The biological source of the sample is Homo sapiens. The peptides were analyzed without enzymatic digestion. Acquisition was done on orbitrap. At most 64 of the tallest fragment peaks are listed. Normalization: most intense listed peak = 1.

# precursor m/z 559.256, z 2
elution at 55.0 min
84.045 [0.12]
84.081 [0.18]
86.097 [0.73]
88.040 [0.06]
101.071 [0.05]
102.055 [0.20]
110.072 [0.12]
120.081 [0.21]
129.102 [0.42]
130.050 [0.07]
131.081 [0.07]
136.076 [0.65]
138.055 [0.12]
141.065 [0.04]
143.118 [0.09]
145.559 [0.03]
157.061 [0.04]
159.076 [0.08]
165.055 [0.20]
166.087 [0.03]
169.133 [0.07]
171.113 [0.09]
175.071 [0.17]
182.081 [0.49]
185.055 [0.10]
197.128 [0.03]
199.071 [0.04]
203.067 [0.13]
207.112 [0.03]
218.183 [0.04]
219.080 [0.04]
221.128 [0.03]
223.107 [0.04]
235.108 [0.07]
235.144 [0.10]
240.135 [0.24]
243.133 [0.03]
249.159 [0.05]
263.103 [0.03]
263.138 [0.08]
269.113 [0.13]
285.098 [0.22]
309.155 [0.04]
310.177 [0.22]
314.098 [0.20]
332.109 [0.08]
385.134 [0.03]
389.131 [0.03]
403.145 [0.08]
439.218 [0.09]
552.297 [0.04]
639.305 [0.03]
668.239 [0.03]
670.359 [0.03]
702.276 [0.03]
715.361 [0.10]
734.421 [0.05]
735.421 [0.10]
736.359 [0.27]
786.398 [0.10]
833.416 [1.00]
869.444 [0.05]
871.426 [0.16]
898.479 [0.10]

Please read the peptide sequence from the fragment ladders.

Precursor: m/z 559.256; charge: 2+; neutral mass: 1116.497 Da.

y ladder, starting at 19.018 for water plus a proton, read from the C-terminus:
y1 182.081: +163.063 = Y
y2 310.177: +128.096 = K
y3 439.218: +129.041 = E
y4 552.297: +113.079 = L/I
y5 715.361: +163.064 = Y
y6 786.398: +71.037 = A
Subtract the last y ion from the whole peptide (MH+): 331.11 = a stretch of undetermined residues

b series, read from the N-terminus, beginning at a proton (1.007):
b2 203.067: +202.060 = a gap, perhaps A + M, or C + V, or D + S
b3 332.109: +129.042 = E
b4 403.145: +71.036 = A

Sequence with mass gaps: {202.060}EAYLEKY. Each L may be isoleucine.

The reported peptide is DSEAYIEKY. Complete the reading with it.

DS weighs 202.059, for the gap of 202.060.
Calculated mass 1116.498 Da; observed 1116.497 Da.

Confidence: 0.99
Peak assignments: 84.05 is imm E-H2O, 84.08 is imm K-NH3, 86.10 is imm L/I, 88.04 is a(1), 102.06 is imm E, 136.08 is imm Y, 175.07 is a(2), 182.08 is y(1), 185.06 is b(2)-H2O, 203.07 is b(2), 310.18 is y(2), 314.10 is b(3)-H2O, 332.11 is b(3), 385.13 is b(4)-H2O, 403.15 is b(4), 439.22 is y(3), 552.30 is y(4), 715.36 is y(5), 786.40 is y(6)